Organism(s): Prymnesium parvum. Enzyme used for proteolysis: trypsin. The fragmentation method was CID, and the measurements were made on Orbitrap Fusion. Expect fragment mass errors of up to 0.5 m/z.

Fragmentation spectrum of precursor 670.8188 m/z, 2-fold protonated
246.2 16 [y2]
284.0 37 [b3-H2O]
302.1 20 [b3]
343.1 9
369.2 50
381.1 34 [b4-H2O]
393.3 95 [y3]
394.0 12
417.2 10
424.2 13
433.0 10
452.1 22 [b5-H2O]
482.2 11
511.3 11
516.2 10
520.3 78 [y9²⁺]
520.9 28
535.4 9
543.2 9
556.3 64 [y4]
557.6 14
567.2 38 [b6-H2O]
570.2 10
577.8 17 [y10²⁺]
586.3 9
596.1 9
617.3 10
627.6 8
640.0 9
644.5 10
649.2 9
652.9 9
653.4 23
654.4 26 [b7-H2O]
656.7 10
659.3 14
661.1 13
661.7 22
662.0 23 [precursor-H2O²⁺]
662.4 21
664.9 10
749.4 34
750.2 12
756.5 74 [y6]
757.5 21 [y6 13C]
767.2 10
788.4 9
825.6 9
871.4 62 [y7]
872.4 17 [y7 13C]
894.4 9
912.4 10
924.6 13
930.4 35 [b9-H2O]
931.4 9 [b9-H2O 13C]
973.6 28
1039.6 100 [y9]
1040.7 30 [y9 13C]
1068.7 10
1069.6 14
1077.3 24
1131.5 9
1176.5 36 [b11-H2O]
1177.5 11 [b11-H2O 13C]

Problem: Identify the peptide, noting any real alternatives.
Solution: EGDPADSLYFVK
Match confidence: 99%

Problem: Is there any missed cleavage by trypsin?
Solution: None were missed.

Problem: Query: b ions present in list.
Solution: b3.